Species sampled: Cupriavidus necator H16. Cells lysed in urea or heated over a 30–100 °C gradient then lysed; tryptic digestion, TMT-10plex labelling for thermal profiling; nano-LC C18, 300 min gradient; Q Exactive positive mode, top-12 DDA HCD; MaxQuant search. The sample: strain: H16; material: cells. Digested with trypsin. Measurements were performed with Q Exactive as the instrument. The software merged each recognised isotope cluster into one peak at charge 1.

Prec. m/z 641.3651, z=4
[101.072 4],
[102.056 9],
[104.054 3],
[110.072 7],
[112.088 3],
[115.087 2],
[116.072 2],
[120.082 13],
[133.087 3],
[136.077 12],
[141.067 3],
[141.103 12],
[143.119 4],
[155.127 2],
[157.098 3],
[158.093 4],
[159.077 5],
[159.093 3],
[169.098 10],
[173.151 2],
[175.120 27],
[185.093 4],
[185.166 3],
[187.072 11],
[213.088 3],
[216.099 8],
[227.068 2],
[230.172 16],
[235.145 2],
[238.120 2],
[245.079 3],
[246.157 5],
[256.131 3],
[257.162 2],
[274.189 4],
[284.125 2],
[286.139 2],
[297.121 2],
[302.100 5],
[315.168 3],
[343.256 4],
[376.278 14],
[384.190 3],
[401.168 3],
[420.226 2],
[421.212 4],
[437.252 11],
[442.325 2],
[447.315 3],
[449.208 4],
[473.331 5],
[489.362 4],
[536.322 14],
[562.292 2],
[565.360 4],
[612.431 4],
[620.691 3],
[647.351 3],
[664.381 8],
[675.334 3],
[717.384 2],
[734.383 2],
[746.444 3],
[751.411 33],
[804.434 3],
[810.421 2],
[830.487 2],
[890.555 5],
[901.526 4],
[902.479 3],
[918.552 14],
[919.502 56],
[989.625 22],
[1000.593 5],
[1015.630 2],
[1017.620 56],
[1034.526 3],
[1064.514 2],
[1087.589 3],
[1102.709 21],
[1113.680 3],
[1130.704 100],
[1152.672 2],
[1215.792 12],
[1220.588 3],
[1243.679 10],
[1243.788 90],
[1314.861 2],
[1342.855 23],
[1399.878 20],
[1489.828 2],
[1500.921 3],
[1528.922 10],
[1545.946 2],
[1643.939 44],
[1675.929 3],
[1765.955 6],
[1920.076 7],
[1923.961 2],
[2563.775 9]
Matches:
#1 (tmt)-GHRPGLAVILVGEDPASQVYVR (confidence 0.99)
Modified residues: a TMT 6/10/11-plex tag on the N-terminus; Theoretical neutral mass: 2561.4281 Da; Precursor error: +1.2 ppm; Bonds covered: 14 of 21; Taxon: Cupriavidus necator; Neutral mass: 2561.431 Da; Order taken from the database: G1-A7, P15-A16
What each peak is: y1 +R at 175.120 | y2 +V at 274.189 | y3 +Y at 437.252 | y4 +V at 536.322 | y5 +Q at 664.381 | y6 +S at 751.411 | y8 +PA at 919.502 | y9 +D at 1034.526 | y11 +GE at 1220.588 | b7 at 918.552 | b8 +V at 1017.620 | b9 +I at 1130.704 | b10 +L at 1243.788 | b11 +V at 1342.855 | b12 +G at 1399.878 | b13 +E at 1528.922 | b14 +D at 1643.939 | y1-NH3 at 158.093 | y2-NH3 at 257.162 | y3-NH3 at 420.226 | y5-NH3 at 647.351 | y6-NH3 at 734.383 | y7-H2O at 804.434 | y8-NH3 at 902.479 | b6-NH3 at 830.487 | b7-NH3 at 901.526 | b8-NH3 at 1000.593 | b9-NH3 at 1113.680 | a7 at 890.555 | a8 at 989.625 | a9 at 1102.709 | a10 at 1215.792 | a11 at 1314.861 | a13 at 1500.921 | internal AS-H2O at 141.067 | internal PA-CO at 141.103 | internal VG at 157.098 | internal AS at 159.077 | internal PA at 169.098 | internal DP-CO at 185.093 | internal GE at 187.072 | internal DP at 213.088 | internal SQ at 216.099 | internal ED-H2O at 227.068 | internal PAS-H2O at 238.120 | internal ED at 245.079 | internal PAS at 256.131 | internal DPA at 284.125 | internal VGE at 286.139 | internal GED at 302.100 | internal SQV at 315.168 | internal PASQ at 384.190 | internal VGED at 401.168 | immonium Q at 101.072 | immonium E at 102.056 | immonium H at 110.072 | immonium R-NH3 at 112.088 | immonium Y at 136.077 | cleaved tag at 230.172